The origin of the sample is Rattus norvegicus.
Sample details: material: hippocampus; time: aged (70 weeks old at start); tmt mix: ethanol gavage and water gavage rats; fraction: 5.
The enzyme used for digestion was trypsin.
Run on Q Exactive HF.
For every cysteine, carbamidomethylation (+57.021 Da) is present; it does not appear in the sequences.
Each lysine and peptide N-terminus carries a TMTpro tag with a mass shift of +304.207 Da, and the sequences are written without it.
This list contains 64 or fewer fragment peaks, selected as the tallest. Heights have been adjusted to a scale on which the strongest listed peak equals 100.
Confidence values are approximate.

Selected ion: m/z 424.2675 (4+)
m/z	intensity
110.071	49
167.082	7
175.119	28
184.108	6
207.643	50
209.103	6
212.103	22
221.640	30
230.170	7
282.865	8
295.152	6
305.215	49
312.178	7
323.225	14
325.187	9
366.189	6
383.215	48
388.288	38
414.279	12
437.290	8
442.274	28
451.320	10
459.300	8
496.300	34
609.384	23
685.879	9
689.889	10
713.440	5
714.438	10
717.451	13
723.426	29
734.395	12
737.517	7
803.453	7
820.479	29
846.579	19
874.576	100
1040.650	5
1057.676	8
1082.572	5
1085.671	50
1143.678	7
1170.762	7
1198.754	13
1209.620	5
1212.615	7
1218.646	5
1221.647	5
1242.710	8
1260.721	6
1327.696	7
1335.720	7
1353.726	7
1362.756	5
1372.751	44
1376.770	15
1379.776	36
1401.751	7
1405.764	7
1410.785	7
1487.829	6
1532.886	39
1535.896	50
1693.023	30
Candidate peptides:
1) HKPNLIAHR (confident)
Modifications: only the fixed ones; Formula: C64[13C]14H130N20[15N]4O17; Explained intensity: 54%; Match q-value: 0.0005; From protein: DNA-binding protein REPIN1 (Repin1, Q68H95); Protein positions: 243-251
Ions assigned:
- imm. H, 110.071
- y1, 175.119
- int PN-CO, 184.108
- int AH, 209.103
- int PN, 212.103
- b1^2+, 221.640
- y2-NH3, 295.152
- cleaved tag, 305.215
- y2, 312.178
- int PNL, 325.187
- y3-NH3, 366.189
- y3, 383.215
- a1, 414.279
- b1, 442.274
- y4, 496.300
- y5, 609.384
- y6, 723.426
- y7-NH3, 803.453
- y7, 820.479
- a2, 846.579
- b2, 874.576
- a4, 1057.676
- b4, 1085.671
- a5, 1170.762
- b5, 1198.754